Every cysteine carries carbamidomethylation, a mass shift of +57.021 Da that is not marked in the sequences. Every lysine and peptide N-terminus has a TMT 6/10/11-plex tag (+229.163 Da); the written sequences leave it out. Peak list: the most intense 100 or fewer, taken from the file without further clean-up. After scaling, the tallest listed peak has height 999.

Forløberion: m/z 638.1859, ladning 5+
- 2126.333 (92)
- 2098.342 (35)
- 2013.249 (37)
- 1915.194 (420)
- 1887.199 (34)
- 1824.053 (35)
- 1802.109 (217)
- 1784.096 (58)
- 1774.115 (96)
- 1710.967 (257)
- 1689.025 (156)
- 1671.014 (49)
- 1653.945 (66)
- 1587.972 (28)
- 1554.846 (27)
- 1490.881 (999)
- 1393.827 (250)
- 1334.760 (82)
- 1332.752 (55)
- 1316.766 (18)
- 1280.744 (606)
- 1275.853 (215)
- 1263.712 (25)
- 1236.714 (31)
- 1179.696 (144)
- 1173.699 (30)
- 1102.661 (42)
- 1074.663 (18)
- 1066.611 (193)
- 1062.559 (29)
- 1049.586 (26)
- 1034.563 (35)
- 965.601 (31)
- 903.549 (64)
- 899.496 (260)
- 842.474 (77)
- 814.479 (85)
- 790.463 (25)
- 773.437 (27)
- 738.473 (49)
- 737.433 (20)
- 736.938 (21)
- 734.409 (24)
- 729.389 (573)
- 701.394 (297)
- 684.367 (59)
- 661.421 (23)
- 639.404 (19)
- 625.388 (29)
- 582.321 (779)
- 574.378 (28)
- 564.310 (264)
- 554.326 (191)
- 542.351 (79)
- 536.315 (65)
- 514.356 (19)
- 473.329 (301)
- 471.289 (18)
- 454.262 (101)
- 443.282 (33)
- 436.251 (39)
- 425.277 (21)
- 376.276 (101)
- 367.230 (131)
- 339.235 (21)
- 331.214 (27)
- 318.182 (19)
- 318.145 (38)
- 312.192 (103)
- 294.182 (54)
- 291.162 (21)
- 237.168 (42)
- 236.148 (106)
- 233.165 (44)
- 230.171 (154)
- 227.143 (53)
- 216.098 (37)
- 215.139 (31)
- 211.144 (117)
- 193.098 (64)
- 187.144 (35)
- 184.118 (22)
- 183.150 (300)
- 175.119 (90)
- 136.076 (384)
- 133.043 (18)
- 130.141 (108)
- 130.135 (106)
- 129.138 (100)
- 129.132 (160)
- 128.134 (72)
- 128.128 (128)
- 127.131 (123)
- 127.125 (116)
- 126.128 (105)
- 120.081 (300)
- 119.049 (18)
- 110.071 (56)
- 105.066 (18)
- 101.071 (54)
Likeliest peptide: VNVPVIGGHAGKTIIPLISQCTPK
Reliability: 99%
Modified residues: only the fixed ones
Monoisotopic mass: 3185.8931 Da
Precursor error: +0.0 ppm
Share of listed intensity explained: 28%
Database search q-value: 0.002
Stretches of unproven order: V1-N2, P4-V5, I6-G8, G11-K12, P16-Q20
Ion assignments: b15 at 1915.194, y2 at 473.329, b14 at 1802.109, reporter ion at 129.132, b13 at 1689.025, cleaved tag at 230.171, reporter ion at 128.128, reporter ion at 127.131, reporter ion at 127.125, reporter ion at 130.141, reporter ion at 130.135, reporter ion at 126.128, y1 at 376.276, reporter ion at 129.138, a14 at 1774.115, b3 at 542.351, reporter ion at 128.134, b14-H2O at 1784.096, imm H at 110.071, imm Q at 101.071, b5 at 738.473, b13-H2O at 1671.014, y2++ at 237.168, b9 at 1102.661, a15 at 1887.199, b2 at 443.282, b8 at 965.601, b10 at 1173.699, y3 at 574.378, b12 at 1587.972, y4 at 734.409, b2-H2O at 425.277, a3 at 514.356, imm C(cam) at 133.043, a9 at 1074.663

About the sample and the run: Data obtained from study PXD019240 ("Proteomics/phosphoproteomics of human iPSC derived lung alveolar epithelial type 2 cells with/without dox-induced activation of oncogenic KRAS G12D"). Taxonomy: Homo sapiens. Recorded for this sample: strain: iPSC line with NKX2-1 GFP and SFTPC tdTomato reporters; material: iPSC-derived alveolar epithelial type 2 cells; genotype: doxycycline-inducible KRAS G12D in AAVS1; extract: whole proteome; tmt mix: doxycycline vs vehicle. The proteins had been digested by trypsin. The experiment used Q Exactive HF-X as its mass spectrometer. These are deconvoluted peaks, so an ion of higher charge, the precursor included, can appear at its 1+ m/z.